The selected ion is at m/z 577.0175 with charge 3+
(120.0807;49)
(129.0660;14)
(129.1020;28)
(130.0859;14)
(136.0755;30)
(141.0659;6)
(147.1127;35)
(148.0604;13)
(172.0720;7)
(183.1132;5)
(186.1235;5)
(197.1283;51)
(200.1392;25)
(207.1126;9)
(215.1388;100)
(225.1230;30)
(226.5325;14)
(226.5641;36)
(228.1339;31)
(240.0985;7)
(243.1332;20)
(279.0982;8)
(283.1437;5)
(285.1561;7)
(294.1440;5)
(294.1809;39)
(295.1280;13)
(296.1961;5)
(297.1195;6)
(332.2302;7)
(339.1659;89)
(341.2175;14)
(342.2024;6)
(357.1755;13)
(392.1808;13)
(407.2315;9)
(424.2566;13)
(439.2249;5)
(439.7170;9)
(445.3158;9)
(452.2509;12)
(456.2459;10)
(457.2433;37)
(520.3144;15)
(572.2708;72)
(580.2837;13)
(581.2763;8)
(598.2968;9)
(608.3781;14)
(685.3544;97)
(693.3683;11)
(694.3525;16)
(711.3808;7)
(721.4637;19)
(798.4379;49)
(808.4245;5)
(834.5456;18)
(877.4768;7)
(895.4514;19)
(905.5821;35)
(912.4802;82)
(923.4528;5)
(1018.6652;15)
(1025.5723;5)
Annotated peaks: 129.1020: y1-H2O | 130.0859: y1-NH3 | 136.0755: immonium Y | 147.1127: y1 | 228.1339: GLG internal | 240.0985: b2-NH3 | 285.1561: LGN internal | 297.1195: b3-NH3 | 332.2302: y3 | 341.2175: NIL internal | 445.3158: y4 | 580.2837: b6-H2O | 581.2763: b6-NH3 | 598.2968: b6 | 608.3781: y5 | 693.3683: b7-H2O | 694.3525: b7-NH3 | 711.3808: b7 | 721.4637: y6 | 834.5456: y7 | 905.5821: y8 | 1018.6652: y9
Suggested sequence: QQGLGNILALLYLGKK (probable) / QQGLGNILALLYIGKK (outside chance)
PTMs: none
Calculated monoisotopic mass: 1728.0298 Da
Share of listed intensity explained: 26%
Cleavages seen: 9 of 15
Precursor neutral mass: 1728.031 Da
Probably co-isolated: ELNLLDYFK, charge 2, m/z 577.81; its peaks: 243.1332: b2 | 294.1809: y2 | 357.1755: b3 | 457.2433: y3 | 572.2708: y4 | 685.3544: y5 | 798.4379: y6 | 912.4802: y7 | 1025.5723: y8

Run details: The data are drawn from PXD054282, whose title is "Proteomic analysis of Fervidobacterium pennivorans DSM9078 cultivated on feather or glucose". Sample origin: Fervidobacterium pennivorans DSM 9078. Experimental condition: strain: DSM 9078; genome: CP003260. Cleavage enzyme: trypsin. Instrument of acquisition: Orbitrap Exploris 480.